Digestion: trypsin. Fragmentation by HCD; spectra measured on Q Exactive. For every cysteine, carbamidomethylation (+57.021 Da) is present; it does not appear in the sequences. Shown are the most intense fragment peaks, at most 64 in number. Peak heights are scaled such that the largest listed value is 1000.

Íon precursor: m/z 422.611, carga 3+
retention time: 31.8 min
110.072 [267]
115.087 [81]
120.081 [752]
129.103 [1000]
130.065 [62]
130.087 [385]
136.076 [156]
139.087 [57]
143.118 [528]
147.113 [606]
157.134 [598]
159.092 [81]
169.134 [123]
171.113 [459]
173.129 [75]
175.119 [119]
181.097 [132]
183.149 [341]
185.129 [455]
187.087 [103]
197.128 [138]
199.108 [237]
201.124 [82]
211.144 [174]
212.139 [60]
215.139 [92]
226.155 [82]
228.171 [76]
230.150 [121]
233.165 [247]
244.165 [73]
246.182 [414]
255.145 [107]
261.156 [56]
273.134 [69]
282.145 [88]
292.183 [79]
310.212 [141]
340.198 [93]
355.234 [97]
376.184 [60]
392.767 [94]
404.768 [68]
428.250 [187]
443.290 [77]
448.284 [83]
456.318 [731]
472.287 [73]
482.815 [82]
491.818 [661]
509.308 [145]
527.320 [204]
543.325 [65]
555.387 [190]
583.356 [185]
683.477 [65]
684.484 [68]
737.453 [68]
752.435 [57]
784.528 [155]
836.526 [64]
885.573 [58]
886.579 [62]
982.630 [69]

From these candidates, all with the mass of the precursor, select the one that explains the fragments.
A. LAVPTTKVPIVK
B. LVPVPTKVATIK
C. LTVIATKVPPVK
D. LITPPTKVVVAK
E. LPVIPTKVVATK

Answer: A
Series b and y, matched ions: 12 for A, 2 for B, 3 for C, 1 for D and 3 for E.

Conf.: very strong, 99%
Marked peaks: 129.103 -> y1-H2O; 130.087 -> y1-NH3; 147.113 -> y1; 157.134 -> a2; 185.129 -> b2; 228.171 -> y2-H2O; 246.182 -> y2; 310.212 -> internal-VPI; 392.767 -> y7(2+); 428.250 -> internal-PTTK; 443.290 -> y8(2+); 456.318 -> y4; 482.815 -> y9-H2O(2+); 491.818 -> y9(2+); 527.320 -> internal-PTTKV; 555.387 -> y5; 683.477 -> y6; 784.528 -> y7; 885.573 -> y8; 886.579 -> y8 iso1; 982.630 -> y9